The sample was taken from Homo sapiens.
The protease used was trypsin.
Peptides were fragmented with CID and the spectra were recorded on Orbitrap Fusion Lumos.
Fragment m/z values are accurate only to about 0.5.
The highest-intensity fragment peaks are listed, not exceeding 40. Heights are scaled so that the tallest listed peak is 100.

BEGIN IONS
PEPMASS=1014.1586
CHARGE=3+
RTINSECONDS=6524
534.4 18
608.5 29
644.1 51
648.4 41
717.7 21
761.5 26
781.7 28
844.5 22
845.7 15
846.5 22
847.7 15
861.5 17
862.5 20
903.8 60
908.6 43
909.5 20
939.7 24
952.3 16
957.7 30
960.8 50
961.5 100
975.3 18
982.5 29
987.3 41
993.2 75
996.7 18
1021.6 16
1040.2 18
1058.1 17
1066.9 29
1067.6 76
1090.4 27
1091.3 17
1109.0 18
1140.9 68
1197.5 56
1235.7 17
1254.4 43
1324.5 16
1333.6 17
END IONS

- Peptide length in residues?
  Peptide length = 23 residues.

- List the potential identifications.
  [+229.1629]-AEVC[+57.0215]HTC[+57.0215]GAAFQEDDVIM[+15.9949]LNGTK[+229.1629]
Chance of being right: 99%

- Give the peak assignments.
  y3 at 534.4, b9^2 at 608.5, b10^2 at 644.1, y4 at 648.4, b11^2 at 717.7, y5 at 761.5, b12^2 at 781.7, b14^2 at 903.8, y6 at 908.6, b15^2 at 960.8, y7 at 1021.6, b17^2 at 1066.9, b18^2 at 1140.9, b19^2 or b9-H2O at 1197.5, y9 at 1235.7, b20^2 at 1254.4

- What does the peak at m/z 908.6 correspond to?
  m/z 908.6 = y6; the last 6 residues (MLNGTK), charge 1+.

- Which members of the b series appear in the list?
  b9, b10, b11, b12, b14, b15, b17, b18 and b20.